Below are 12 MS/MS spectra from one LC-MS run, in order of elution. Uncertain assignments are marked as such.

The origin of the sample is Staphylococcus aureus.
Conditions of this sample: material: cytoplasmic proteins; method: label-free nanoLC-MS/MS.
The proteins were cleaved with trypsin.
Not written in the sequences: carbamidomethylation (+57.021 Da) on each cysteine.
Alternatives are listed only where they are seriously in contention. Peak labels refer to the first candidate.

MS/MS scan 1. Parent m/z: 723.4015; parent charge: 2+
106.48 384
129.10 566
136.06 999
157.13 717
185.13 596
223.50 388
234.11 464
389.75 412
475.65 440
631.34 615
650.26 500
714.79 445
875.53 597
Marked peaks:
875.53,y(8)+
631.34,y(11)++
185.13,b(2)+
129.10,y(1)-H2O+
157.13,a(2)+
Top candidate: ALEQEGIKSNKTK
Posterior probability: 60%
Other contenders: something unlisted, 40%

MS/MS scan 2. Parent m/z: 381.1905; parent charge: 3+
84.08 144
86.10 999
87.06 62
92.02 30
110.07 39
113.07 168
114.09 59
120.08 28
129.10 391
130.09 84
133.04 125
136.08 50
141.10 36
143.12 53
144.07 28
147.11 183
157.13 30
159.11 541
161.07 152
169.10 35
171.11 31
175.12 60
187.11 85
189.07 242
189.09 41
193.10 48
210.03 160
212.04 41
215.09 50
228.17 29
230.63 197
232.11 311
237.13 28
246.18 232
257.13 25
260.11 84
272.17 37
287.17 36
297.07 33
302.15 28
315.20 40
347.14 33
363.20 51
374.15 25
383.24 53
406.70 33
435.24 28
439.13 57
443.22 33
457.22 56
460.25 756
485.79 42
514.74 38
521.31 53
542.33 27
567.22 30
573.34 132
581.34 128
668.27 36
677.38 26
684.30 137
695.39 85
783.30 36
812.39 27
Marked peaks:
147.11,y(1)+
246.18,y(2)+
684.30,y(5)+
812.39,y(6)+
406.70,y(6)++
457.22,y(7)++
514.74,y(8)++
129.10,y(1)-H2O+
130.09,y(1)-NH3+
228.17,y(2)-H2O+
439.13,internal YCD
567.22,internal KYCD
84.08,imm K-NH3
86.10,imm L/I
133.04,imm C(cam)
136.08,imm Y
Top candidate: IDTKYCDVK
Posterior probability: 99%
Other contenders: none
Another precursor seems to contribute: GMLPSTR (2+), giving y(1)+ 175.12, b(2)+ 189.07, b(3)+ 302.15, y(3)+ 363.20, y(4)+ 460.25, y(5)+ 573.34

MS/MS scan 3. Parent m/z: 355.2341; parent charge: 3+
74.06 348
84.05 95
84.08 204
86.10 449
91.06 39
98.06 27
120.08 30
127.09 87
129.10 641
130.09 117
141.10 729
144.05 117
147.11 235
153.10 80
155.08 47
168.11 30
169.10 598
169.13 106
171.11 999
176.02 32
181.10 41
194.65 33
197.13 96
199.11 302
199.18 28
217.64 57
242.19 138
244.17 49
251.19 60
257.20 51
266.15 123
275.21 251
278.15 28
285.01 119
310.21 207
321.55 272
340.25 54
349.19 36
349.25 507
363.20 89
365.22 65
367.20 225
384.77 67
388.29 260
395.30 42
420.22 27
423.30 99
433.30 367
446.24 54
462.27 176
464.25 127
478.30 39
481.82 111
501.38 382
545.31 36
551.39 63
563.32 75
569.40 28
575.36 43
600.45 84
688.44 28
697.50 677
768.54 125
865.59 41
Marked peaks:
147.11,y(1)+
74.06,y(1)++
275.21,y(2)+
388.29,y(3)+
194.65,y(3)++
501.38,y(4)+
251.19,y(4)++
600.45,y(5)+
697.50,y(6)+
349.25,y(6)++
768.54,y(7)+
384.77,y(7)++
865.59,y(8)+
433.30,y(8)++
481.82,y(9)++
321.55,y(9)+++
199.11,b(2)+
367.20,b(4)+
464.25,b(5)+
563.32,b(6)+
129.10,y(1)-H2O+
130.09,y(1)-NH3+
257.20,y(2)-H2O+
181.10,b(2)-H2O+
278.15,b(3)-H2O+
349.19,b(4)-H2O+
446.24,b(5)-H2O+
545.31,b(6)-H2O+
171.11,a(2)+
141.10,internal PA-CO
169.10,internal PA
169.13,internal PV-CO
197.13,internal PV
242.19,internal LK
266.15,internal PPA
310.21,internal PVL
363.20,internal PPAP
365.22,internal PAPV
423.30,internal PVLL
462.27,internal PPAPV
478.30,internal PAPVL
551.39,internal PVLLK
575.36,internal PPAPVL
84.08,imm K-NH3
86.10,imm L/I
Top candidate: TPPAPVLLKK
Posterior probability: 99%
Other contenders: none

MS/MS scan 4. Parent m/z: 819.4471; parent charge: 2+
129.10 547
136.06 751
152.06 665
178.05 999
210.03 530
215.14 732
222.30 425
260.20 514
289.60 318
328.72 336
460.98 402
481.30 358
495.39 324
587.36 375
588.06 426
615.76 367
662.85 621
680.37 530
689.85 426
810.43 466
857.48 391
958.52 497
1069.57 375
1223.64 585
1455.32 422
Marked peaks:
260.20,y(2)+
857.48,y(8)+
958.52,y(9)+
1223.64,y(11)+
662.85,y(12)++
215.14,b(2)+
680.37,b(6)+
689.85,b(13)++
129.10,y(1)-H2O+
1069.57,y(10)-NH3+
810.43,precursor-H2O++
Top candidate: TLVTHQTGPEGKEIK
Posterior probability: 90%
Other contenders: none

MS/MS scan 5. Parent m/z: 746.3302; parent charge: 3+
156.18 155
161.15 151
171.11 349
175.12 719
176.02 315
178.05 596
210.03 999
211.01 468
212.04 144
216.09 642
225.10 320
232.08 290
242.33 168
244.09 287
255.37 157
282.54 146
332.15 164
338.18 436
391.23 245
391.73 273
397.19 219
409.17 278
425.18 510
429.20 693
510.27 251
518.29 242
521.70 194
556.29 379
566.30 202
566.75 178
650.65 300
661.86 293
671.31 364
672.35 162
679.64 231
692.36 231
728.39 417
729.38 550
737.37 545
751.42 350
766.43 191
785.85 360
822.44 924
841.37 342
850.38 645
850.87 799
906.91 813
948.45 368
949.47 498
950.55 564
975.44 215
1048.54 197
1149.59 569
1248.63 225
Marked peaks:
175.12,y(1)+
391.23,y(6)++
556.29,y(9)++
671.31,y(11)++
785.85,y(13)++
850.38,y(14)++
906.91,y(15)++
975.44,y(16)++
679.64,y(17)+++
425.18,b(4)+
841.37,y(14)-H2O++
338.18,internal SHL
850.87,y(14)++ iso1
Top candidate: AESHLENDDDNTDIHRAER
Posterior probability: 90%
Other contenders: none

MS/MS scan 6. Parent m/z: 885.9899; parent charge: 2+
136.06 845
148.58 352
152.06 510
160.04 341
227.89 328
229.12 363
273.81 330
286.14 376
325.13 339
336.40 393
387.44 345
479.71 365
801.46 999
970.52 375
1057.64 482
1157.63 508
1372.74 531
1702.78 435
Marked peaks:
801.46,y(8)+
1157.63,y(11)+
1372.74,y(13)+
229.12,b(2)+
286.14,b(3)+
970.52,b(9)+
Top candidate: VEGISKEQVGALASNIR
Posterior probability: 90%
Other contenders: none

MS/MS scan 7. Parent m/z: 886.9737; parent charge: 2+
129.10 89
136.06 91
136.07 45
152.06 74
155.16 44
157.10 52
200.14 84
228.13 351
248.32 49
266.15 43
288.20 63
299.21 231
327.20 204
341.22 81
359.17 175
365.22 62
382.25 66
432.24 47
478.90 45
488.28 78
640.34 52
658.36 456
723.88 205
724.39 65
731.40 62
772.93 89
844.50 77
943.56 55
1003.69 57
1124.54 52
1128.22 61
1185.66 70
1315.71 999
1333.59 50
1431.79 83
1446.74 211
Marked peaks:
288.20,y(2)+
488.28,y(4)+
731.40,y(6)+
844.50,y(7)+
943.56,y(8)+
1315.71,y(12)+
658.36,y(12)++
1446.74,y(13)+
723.88,y(13)++
157.10,b(2)+
228.13,b(3)+
327.20,b(4)+
129.10,a(2)+
200.14,a(3)+
299.21,a(4)+
359.17,internal GAVM
Top candidate: VGAVMPSGMVIKDAELR
Posterior probability: 99%
Other contenders: none

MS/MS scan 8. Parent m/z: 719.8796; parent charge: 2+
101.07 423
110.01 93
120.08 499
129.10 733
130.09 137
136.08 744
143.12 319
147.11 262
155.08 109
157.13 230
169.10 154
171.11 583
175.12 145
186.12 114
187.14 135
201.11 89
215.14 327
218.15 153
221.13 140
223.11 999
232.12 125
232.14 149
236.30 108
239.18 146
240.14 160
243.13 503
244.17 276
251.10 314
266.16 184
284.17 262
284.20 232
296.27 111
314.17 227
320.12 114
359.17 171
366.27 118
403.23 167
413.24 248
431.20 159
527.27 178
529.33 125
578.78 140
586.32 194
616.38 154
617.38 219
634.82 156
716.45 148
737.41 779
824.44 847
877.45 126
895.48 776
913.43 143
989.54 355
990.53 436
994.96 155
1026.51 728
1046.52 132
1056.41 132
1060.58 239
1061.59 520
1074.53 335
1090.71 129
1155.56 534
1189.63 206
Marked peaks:
147.11,y(1)+
284.17,y(2)+
527.27,y(4)+
737.41,y(6)+
824.44,y(7)+
895.48,y(8)+
1026.51,y(9)+
1155.56,y(10)+
634.82,y(11)++
171.11,b(2)+
284.20,b(3)+
413.24,b(4)+
129.10,y(1)-H2O+
130.09,y(1)-NH3+
266.16,y(2)-H2O+
143.12,a(2)+
314.17,internal AIE
Top candidate: VAIEMASPLGWHK
Posterior probability: 99%
Other contenders: none

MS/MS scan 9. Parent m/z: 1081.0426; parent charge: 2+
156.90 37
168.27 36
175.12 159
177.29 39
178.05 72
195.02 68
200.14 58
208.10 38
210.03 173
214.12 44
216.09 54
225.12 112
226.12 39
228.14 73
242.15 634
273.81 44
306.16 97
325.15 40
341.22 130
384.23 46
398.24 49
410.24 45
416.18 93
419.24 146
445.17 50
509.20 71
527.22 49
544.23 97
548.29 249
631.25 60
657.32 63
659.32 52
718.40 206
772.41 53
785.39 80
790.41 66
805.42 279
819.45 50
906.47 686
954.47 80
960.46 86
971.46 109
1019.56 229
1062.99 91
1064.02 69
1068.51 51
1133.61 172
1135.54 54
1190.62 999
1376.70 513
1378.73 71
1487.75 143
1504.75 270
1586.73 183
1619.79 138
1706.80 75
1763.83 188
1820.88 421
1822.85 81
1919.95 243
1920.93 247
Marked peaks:
175.12,y(1)+
306.16,y(2)+
419.24,y(3)+
548.29,y(4)+
718.40,y(6)+
805.42,y(7)+
906.47,y(8)+
1019.56,y(9)+
1133.61,y(10)+
1190.62,y(11)+
1376.70,y(12)+
1504.75,y(13)+
1619.79,y(14)+
1706.80,y(15)+
1763.83,y(16)+
1820.88,y(17)+
1919.95,y(18)+
960.46,y(18)++
242.15,b(2)+
341.22,b(3)+
398.24,b(4)+
657.32,b(7)+
971.46,b(9)+
1487.75,y(13)-NH3+
225.12,b(2)-NH3+
200.14,internal QV-CO
214.12,internal VGG
228.14,internal QV
Top candidate: IQVGGSDQWGNITSGIELMR
Posterior probability: 99%
Other contenders: none

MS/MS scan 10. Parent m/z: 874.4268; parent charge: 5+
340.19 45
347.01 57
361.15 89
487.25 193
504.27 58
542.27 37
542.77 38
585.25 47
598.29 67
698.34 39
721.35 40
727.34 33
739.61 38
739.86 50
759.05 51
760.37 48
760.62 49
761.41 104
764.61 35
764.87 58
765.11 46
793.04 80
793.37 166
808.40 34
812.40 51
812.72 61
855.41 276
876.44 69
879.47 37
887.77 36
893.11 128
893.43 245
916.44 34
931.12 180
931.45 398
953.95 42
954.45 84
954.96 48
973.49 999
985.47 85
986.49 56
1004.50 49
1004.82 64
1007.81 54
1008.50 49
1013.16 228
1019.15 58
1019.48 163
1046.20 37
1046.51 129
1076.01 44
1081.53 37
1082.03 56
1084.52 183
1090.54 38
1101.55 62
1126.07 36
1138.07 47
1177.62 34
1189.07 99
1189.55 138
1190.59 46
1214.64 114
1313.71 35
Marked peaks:
504.27,y(4)+
761.41,y(7)+
876.44,y(8)+
973.49,y(9)+
487.25,y(9)++
1101.55,y(10)+
1214.64,y(11)+
1313.71,y(12)+
542.27,b(10)++
1081.53,b(21)++
721.35,b(21)+++
1138.07,b(22)++
759.05,b(22)+++
812.40,b(23)+++
855.41,b(24)+++
893.11,b(25)+++
931.12,b(26)+++
985.47,b(27)+++
1019.15,b(28)+++
1084.52,y(10)-NH3+
542.77,y(10)-NH3++
598.29,b(11)-NH3++
585.25,internal PDGSID
931.45,b(26)+++ iso1
1019.48,b(28)+++ iso1
1082.03,b(21)++ iso1
Top candidate: LDRPAIESSNERNNAGTGHAALCELNYTVLQPDGSIDIEK
Posterior probability: 90%
Other contenders: none

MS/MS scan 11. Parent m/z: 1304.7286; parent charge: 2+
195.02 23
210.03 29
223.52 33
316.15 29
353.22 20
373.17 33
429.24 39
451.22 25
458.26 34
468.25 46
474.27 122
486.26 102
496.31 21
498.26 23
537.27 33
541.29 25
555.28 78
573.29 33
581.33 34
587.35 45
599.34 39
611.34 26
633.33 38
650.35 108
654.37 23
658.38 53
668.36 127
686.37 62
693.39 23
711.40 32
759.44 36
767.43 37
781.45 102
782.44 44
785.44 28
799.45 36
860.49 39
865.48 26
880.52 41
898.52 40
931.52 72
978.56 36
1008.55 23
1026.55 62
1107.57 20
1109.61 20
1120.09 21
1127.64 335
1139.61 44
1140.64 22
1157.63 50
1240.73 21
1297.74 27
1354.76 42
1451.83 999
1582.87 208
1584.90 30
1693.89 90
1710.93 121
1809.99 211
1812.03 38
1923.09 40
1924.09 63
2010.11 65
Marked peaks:
474.27,y(6)+
587.35,y(7)+
658.38,y(8)+
759.44,y(9)+
860.49,y(10)+
931.52,y(11)+
1127.64,y(13)+
1240.73,y(14)+
1297.74,y(15)+
1354.76,y(16)+
1451.83,y(17)+
1582.87,y(18)+
1710.93,y(19)+
1809.99,y(20)+
1923.09,y(21)+
2010.11,y(22)+
373.17,b(4)+
486.26,b(5)+
599.34,b(6)+
686.37,b(7)+
799.45,b(8)+
898.52,b(9)+
1157.63,b(11)+
1693.89,y(19)-NH3+
468.25,b(5)-H2O+
581.33,b(6)-H2O+
668.36,b(7)-H2O+
781.45,b(8)-H2O+
880.52,b(9)-H2O+
1139.61,b(11)-H2O+
458.26,a(5)+
316.15,internal IDS
429.24,internal IDSL
1924.09,y(21)+ iso1
Top candidate: GIDSLLSIVQMPGGIPVATTAIGAAGAK
Posterior probability: 70%
Other contenders: GLDSLLSIVQMPGGIPVATTAIGAAGAK, 25%

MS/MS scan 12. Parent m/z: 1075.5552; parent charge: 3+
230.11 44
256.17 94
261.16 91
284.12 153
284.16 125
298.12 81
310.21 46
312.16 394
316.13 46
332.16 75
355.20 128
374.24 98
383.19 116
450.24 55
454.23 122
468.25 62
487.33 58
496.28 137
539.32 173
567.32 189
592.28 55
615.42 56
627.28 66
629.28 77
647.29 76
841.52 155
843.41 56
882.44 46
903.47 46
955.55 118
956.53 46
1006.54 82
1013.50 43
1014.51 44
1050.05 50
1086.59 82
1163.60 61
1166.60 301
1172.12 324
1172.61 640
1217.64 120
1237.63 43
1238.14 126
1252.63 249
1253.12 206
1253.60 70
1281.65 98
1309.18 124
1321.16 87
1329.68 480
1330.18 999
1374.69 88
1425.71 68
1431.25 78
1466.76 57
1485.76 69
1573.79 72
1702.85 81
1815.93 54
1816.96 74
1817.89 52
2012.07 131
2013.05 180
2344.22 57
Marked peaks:
261.16,y(2)+
374.24,y(3)+
487.33,y(4)+
615.42,y(5)+
841.52,y(7)+
955.55,y(8)+
1086.59,y(9)+
1217.64,y(10)+
1573.79,y(13)+
1702.85,y(14)+
1815.93,y(15)+
2012.07,y(17)+
1006.54,y(17)++
1050.05,y(18)++
1172.12,y(20)++
1237.63,y(21)++
1329.68,y(23)++
256.17,b(3)+
468.25,b(5)+
567.32,b(6)+
882.44,b(9)+
843.41,y(14)-NH3++
1163.60,y(20)-NH3++
1321.16,y(23)-NH3++
450.24,b(5)-H2O+
539.32,a(6)+
284.12,internal APD
284.16,internal VPS
298.12,internal PSM-H2O
310.21,internal PVL
312.16,internal PDV
316.13,internal PSM
332.16,internal PFS
355.20,internal PEK
383.19,internal APDV
627.28,internal PDVPSM
647.29,internal PSMPFS
1172.61,y(20)++ iso1
1330.18,y(23)++ iso1
Top candidate: LAAPDVPSMPFSPVLENEIMMNPEKILNK
Posterior probability: 99%
Other contenders: none